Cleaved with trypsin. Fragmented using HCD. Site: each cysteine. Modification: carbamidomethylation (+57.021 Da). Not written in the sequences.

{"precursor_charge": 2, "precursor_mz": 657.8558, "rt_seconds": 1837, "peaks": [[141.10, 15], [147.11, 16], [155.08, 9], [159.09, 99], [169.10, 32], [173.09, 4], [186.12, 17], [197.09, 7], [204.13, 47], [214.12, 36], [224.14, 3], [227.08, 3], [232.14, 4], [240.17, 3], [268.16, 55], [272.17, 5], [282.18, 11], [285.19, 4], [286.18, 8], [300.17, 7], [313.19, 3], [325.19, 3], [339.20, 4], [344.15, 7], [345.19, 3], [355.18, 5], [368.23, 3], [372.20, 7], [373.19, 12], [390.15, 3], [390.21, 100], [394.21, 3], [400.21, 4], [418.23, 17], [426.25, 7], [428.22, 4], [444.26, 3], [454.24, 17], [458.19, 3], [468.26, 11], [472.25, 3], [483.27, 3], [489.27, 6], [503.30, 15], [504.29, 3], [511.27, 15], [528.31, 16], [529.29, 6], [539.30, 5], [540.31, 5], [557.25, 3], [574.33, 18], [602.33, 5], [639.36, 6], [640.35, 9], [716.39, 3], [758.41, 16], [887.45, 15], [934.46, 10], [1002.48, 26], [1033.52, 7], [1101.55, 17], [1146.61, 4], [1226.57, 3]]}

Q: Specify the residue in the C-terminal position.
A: K (lysine).

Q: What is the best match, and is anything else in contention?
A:
#1 PAIVSMNIAPSSK 0.99

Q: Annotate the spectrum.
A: b2 at 169.10 | y4 at 418.23 | y1 at 147.11 | a2 at 141.10 | b3 at 282.18 | y9 at 934.46 | y10 at 1033.52 | y5 at 489.27 | y11 at 1146.61 | y4-18 at 400.21 | y7 at 716.39